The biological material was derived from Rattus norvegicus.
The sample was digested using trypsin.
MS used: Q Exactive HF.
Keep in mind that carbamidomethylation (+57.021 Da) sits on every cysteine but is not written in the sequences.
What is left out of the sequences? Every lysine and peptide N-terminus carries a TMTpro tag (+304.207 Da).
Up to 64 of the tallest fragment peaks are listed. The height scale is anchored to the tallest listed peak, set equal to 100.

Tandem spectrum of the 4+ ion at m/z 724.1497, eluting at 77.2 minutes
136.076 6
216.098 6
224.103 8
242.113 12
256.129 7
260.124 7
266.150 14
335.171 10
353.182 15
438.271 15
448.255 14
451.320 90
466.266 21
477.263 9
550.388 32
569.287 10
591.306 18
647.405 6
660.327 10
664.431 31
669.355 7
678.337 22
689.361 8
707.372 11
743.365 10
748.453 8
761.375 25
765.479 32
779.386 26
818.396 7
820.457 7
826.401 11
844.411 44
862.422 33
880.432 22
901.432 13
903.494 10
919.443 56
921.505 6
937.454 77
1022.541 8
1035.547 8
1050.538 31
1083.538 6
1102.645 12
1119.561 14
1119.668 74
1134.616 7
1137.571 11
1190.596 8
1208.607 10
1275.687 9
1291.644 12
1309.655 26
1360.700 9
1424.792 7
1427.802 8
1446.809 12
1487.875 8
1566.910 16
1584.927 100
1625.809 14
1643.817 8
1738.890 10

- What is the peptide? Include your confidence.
  1. GDGGSTTGLSATPPASLPGSLTNVK	very strong

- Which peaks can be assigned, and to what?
  y13 1584.927, y1 451.320, b8 937.454, y8 1119.668, b8-H2O 919.443, b7-H2O 862.422, y2 550.388, y4 765.479, b9 1050.538, y3 664.431, b6 779.386, b12 1309.655, b6-H2O 761.375, b5 678.337, b7 880.432, int(PPASL) 466.266, b4 591.306, y13-H2O 1566.910, int(PPAS) 353.182, b10-H2O 1119.561, int(PPA) 266.150, b12-H2O 1291.644, y8-NH3 1102.645, int(PGS) 242.113, b10 1137.571, b11 1208.607, b5-H2O 660.327, b2 477.263, b16-H2O 1643.817, b11-H2O 1190.596, int(PGS-H2O) 224.103, y12 1487.875, a9 1022.541, y4-NH3 748.453, int(PAS) 256.129, int(TTG) 260.124, int(TN) 216.098, y3-NH3 647.405